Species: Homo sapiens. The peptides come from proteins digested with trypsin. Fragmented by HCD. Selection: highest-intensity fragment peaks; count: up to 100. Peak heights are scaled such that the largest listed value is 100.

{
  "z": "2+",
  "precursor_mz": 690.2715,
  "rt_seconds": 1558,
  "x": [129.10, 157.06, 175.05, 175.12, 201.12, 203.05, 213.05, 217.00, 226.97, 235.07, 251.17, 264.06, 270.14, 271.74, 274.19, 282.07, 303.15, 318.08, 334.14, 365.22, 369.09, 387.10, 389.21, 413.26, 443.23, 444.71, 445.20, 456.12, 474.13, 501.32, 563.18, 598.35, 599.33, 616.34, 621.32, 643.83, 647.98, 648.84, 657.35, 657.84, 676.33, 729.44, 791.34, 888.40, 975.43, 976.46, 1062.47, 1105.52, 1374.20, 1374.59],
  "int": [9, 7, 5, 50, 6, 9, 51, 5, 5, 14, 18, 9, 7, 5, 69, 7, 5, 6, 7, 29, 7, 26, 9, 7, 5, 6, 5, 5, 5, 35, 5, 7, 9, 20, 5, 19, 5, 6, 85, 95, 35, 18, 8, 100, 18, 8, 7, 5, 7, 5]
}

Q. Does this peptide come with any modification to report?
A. Yes, record acetylation on the N-terminus and carbamidomethylation on C1.

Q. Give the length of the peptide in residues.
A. It has 12 residues.

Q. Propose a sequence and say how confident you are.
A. (+42.01)-C(+57.02)DSSPDSAEDVR
Est. probability: 99%

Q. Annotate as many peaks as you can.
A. 175.12 (y(1)) | 274.19 (y(2)) | 389.21 (y(3)) | 676.33 (y(6)) | 791.34 (y(7)) | 888.40 (y(8)) | 444.71 (y(8)(2+)) | 975.43 (y(9)) | 1062.47 (y(10)) | 203.05 (b(1)) | 318.08 (b(2)) | 387.10 (b(3)-H2O) | 474.13 (b(4)-H2O) | 175.05 (a(1))

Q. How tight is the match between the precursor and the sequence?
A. Computed m/z 690.2726, giving -1.6 ppm error.

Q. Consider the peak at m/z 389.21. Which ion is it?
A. m/z 389.21 = y(3); the last 3 residues (DVR), charge 1+.

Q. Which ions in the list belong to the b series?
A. b1 and b2.